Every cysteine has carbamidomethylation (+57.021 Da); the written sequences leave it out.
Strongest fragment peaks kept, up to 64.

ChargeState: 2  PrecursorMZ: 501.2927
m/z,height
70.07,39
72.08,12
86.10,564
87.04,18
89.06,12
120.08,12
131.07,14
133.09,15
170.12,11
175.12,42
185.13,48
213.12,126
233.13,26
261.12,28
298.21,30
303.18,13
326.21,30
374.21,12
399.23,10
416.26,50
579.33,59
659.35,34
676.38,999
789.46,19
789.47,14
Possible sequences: {"[+27.9949]-ALLPYLQR": "85%"}
PTMs: formylation on the N-terminus | Molecular formula: C47H76N12O12 | Matched intensity: 95% | Cleavages seen: 6 of 7 | Order not shown by the fragments: A1-L2
Ion assignments:
676.38 y5
86.10 L/I immonium
213.12 b2
579.33 y4
416.26 y3
185.13 a2
175.12 y1
70.07 P immonium
659.35 y5-NH3
298.21 a3
326.21 b3
261.12 int PY
233.13 int PY-CO
789.46 y6
303.18 y2
374.21 int LPY
399.23 y3-NH3

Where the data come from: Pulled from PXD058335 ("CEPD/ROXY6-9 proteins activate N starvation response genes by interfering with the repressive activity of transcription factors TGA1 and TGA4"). The sample material stems from Arabidopsis thaliana. Proximity labeling (TurboID) was used to identify proteins near the glutaredoxin-like protein ROXY9/CEPD in Arabidopsis roots, to understand how CEPDs activate nitrogen starvation response genes through TGA1/TGA4 transcription factors. Roots from UBQ10:HA2-TurboID-ROXY9 lines (cepd quadruple mutant background) and a UBQ10:HA2-TurboID control line, grown under full-nutrition or full-to-low nitrogen transfer regimes, were biotin-labeled in 4 independent experiments. Conditions of this sample: strain: Col-0; material: root; treatment: biotin 150 µM, 1 h; extract: streptavidin pull-down of biotinylated proteins. The protease here was trypsin. Instrument: Q Exactive HF. Fragment peaks have been charge-reduced to 1+ wherever their charge could be determined.